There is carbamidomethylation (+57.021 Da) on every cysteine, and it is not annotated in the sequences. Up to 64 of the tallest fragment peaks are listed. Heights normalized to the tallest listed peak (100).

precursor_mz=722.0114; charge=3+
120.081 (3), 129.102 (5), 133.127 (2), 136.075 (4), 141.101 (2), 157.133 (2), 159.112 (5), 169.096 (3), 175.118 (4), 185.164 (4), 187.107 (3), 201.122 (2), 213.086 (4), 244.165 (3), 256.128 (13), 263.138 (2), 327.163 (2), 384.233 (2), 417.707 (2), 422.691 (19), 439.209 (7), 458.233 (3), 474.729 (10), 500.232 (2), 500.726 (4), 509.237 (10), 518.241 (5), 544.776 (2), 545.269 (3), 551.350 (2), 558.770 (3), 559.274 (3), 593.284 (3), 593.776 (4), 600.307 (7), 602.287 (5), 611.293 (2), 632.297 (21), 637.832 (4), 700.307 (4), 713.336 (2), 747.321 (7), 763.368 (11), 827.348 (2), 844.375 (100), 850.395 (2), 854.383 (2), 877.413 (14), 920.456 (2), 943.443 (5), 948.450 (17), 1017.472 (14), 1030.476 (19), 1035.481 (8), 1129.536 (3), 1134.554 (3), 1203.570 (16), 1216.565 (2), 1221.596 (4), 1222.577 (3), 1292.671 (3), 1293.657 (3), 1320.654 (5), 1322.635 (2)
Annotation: 175.118 = y1 +R, 458.233 = y4 +GPE, 545.269 = y5 +S, 632.297 = y6 +S, 747.321 = y7 +D, 844.375 = y8 +P, 422.691 = y8++, 943.443 = y9 +V, 1030.476 = y10 +S, 1129.536 = y11 +V, 1216.565 = y12 +S, 384.233 = b3 +[Carbamyl]-ALR, 600.307 = b5 +TD, 763.368 = b6 +Y, 877.413 = b7 +N, 439.209 = b7++, 948.450 = b8 +A, 474.729 = b8++, 1035.481 = b9 +S, 518.241 = b9++, 1134.554 = b10 +V, 611.293 = b11++ +S, 1320.654 = b12 +V, 827.348 = y8-NH3, 1017.472 = b9-H2O, 509.237 = b9-H2O++, 558.770 = b10-H2O++, 1203.570 = b11-H2O, 602.287 = b11-H2O++, 920.456 = a8, 159.112 = internal SV-CO, 169.096 = internal SV-H2O, 187.107 = internal SV, 213.086 = internal PD, 136.075 = Imm-Y, 559.274 = b10-H2O++ 13C
Sequence: [Carbamyl]-ALRTDYNASVSVPDSSGPER [confident]
Mods: carbamylation on the N-terminus
Molecular formula: C89H142N28O35
Matched intensity: 80%
Backbone bonds with an ion: 14 of 19
Protein match: Heterogeneous nuclear ribonucleoprotein K (HNRNPK, P61978)
Location: 67-86
Taxon: Homo sapiens
Observed mass: 2163.012 Da

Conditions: The sample was prepared from Homo sapiens. Experimental condition: extract: whole proteome; method: triplex SILAC (light/medium/heavy), basic reversed-phase fractionation, Q Exactive; silac mix: light lenalidomide 1 uM, medium lenalidomide 10 uM, heavy DMSO; fraction: 20. Protease: trypsin. Peptides were fragmented with HCD.